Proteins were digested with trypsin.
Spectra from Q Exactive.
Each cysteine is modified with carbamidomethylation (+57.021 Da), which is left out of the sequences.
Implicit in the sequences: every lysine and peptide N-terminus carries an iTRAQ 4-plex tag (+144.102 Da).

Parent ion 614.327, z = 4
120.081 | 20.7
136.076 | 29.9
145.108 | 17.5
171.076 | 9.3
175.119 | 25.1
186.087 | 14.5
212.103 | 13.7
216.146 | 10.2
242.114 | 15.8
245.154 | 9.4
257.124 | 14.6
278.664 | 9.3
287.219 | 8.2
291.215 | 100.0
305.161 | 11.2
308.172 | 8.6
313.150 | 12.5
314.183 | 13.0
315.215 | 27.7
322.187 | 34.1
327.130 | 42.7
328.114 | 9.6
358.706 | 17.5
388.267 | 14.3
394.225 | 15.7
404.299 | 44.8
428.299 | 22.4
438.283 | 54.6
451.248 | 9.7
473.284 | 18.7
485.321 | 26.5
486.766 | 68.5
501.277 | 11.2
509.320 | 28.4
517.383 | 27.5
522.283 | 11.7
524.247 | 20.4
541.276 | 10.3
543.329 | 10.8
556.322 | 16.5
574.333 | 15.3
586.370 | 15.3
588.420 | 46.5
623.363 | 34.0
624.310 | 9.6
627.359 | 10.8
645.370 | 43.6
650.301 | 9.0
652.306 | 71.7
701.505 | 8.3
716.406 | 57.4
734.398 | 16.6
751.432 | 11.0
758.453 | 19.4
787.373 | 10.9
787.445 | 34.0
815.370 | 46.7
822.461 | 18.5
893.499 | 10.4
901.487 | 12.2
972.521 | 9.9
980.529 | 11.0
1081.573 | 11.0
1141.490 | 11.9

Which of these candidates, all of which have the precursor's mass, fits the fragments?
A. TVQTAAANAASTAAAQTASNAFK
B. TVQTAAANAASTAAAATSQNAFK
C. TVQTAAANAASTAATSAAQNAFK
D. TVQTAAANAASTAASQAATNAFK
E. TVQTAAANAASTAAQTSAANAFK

Best fit: C
Counting the matched b and y ions gives 12 for A, 13 for B, 15 for C, 12 for D and 12 for E.

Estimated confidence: confident, 99%
Ions assigned: {"291.215": "y_1", "438.283": "y_2", "509.320": "y_3", "623.363": "y_4", "822.461": "y_6", "893.499": "y_7", "980.529": "y_8", "1081.573": "y_9", "473.284": "b_3", "574.333": "b_4", "645.370": "b_5", "716.406": "b_6", "787.445": "b_7", "901.487": "b_8", "972.521": "b_9", "734.398": "y_5-NH3", "556.322": "b_4-H2O", "627.359": "b_5-H2O", "257.124": "int. AAN", "120.081": "imm F", "145.108": "tag ion"}